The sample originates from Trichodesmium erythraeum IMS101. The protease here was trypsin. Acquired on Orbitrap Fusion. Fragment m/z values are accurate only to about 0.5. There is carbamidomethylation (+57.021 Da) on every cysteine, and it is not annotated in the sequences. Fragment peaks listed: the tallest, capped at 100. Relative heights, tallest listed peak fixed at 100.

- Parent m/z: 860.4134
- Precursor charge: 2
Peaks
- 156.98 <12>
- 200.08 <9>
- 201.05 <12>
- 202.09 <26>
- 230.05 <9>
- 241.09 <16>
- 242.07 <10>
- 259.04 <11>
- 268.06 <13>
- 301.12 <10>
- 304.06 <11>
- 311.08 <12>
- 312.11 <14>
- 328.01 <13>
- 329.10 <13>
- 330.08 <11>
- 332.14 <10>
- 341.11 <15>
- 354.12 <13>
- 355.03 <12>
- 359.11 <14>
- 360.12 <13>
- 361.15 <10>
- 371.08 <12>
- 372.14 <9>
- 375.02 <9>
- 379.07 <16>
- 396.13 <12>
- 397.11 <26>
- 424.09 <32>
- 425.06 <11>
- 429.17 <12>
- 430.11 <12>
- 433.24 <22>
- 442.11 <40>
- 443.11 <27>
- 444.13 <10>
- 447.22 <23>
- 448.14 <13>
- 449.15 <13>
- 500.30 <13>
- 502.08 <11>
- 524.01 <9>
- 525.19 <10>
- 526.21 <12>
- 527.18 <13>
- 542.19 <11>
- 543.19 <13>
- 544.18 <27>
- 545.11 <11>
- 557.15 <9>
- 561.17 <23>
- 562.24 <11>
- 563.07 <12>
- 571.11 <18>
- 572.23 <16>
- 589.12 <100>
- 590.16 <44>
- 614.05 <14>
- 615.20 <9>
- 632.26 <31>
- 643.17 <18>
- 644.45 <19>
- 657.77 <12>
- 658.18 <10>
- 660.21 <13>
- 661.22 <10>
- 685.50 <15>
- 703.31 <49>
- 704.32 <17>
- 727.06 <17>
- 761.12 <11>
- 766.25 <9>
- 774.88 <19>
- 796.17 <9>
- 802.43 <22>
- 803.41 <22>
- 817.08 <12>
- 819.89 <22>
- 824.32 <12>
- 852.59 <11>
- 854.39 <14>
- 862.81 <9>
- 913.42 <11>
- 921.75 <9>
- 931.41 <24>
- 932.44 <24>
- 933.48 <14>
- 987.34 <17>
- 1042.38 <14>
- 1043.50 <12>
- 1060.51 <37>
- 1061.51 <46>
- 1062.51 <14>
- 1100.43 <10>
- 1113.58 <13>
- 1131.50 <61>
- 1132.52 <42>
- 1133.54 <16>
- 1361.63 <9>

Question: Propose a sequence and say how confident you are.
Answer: (-17.03)-QESNFAEEVAAQTGKK [0.99]

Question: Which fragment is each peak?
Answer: 589.12 b5+ | 1131.50 y11+ | 703.31 y7+ | 590.16 b5+ 13C | 1132.52 y11+ 13C | 442.11 b4+ | 1060.51 y10+ | 424.09 b4-H2O+ | 632.26 y6+ | 544.18 y5-NH3+ | 931.41 y9+ | 561.17 y5+ or a5+ | 802.43 y8+ | 433.24 y4+ | 571.11 b5-H2O+ | 643.17 b6-NH3+ | 704.32 y7+ 13C | 241.09 b2+ | 543.19 y5-H2O+ | 328.01 b3+ | 660.21 b6+ | 311.08 b3-NH3+ | 545.11 y5-NH3+ 13C | 761.12 a7+ | 913.42 y9-H2O+ | 332.14 y3+

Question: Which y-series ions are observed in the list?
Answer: y3, y4, y6, y7, y8, y9, y10 and y11.

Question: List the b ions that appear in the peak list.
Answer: b2, b3, b4, b5 and b6.

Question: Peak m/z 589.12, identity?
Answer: m/z 589.12, ion b5+, the first 5 residues (QESNF), charge 1+.

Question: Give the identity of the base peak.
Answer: The peak at m/z 589.12 comes from b5+, that is, the first 5 residues (QESNF), charge 1+.